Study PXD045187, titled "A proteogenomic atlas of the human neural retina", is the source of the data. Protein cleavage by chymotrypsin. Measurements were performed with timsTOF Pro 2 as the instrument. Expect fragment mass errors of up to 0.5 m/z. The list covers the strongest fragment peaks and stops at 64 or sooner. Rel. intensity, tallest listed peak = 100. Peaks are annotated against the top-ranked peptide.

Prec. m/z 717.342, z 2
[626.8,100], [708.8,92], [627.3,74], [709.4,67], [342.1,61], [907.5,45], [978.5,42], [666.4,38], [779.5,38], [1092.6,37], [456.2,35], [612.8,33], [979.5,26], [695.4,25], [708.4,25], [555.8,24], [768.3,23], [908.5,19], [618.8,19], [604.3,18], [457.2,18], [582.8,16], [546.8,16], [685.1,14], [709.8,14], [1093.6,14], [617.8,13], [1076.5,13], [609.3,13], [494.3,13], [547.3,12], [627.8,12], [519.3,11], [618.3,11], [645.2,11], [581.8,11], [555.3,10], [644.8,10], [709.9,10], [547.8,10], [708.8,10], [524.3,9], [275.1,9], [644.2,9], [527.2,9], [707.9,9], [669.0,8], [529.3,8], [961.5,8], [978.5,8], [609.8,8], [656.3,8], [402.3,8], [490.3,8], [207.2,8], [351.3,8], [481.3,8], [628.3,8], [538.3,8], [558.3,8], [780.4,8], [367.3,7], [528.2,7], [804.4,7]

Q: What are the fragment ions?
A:
y2: 342.1
y3: 456.2
y4: 527.2
y6: 768.3
y9 2+: 581.8
b6: 666.4
b7: 779.5
b8: 907.5
b9: 978.5
b10: 1092.6
b10 2+: 546.8
b11 2+: 626.8
b5-H2O: 519.3
b9-NH3: 961.5
parent-H2O 2+: 708.4
b7 13C: 780.4
b8 13C: 908.5
b10 13C: 1093.6

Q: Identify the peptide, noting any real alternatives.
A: TGIKHELQANC[Carbamidomethyl]Y
Confidence: very strong, 99%

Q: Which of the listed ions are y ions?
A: y2, y3, y4, y6 and y9.

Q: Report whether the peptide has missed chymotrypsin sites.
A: Total missed: 1 (after L7).

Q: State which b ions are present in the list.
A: b6, b7, b8, b9, b10 and b11.